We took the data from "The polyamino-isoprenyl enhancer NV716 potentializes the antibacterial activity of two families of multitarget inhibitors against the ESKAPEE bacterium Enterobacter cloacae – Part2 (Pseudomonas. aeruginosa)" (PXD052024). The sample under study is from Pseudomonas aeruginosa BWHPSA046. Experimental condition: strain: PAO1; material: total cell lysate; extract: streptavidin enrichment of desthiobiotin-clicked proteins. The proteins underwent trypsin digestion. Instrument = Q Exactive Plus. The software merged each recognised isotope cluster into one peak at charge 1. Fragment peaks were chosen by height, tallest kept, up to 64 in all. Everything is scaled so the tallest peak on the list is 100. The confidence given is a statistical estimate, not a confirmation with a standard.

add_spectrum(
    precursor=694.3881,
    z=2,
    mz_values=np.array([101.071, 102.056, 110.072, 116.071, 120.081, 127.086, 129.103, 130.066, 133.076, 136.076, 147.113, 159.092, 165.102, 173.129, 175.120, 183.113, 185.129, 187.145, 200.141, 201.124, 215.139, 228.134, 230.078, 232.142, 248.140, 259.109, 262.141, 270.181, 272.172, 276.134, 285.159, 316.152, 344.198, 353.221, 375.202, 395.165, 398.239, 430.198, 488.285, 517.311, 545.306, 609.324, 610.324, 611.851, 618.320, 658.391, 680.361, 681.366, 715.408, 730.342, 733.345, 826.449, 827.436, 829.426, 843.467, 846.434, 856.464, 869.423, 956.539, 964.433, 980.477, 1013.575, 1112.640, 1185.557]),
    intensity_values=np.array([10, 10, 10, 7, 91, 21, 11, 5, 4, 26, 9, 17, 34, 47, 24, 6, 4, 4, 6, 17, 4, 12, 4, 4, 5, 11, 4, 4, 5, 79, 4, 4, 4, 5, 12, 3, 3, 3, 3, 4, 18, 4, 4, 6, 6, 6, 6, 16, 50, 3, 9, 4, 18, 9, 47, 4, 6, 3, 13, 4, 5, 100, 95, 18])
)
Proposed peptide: FQVGLQGLGIAER
P(correct): 0.99
Formula: C62H102N18O18 | Precursor error: -0.2 ppm | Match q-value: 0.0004 | Observed mass: 1386.762 Da
Peaks accounted for:
101.071 imm Q
102.056 imm E
120.081 imm F
175.120 y1
185.129 internal IA
200.141 internal QV-CO
228.134 internal QV
248.140 a2
259.109 b2-NH3
270.181 internal VGL
276.134 b2
375.202 b3
398.239 internal QVGL
488.285 y4
517.311 a5
545.306 b5
611.851 y12-H2O 2+
658.391 y6
715.408 y7
826.449 b8-NH3
843.467 b8
956.539 y9
1013.575 b10
1112.640 y11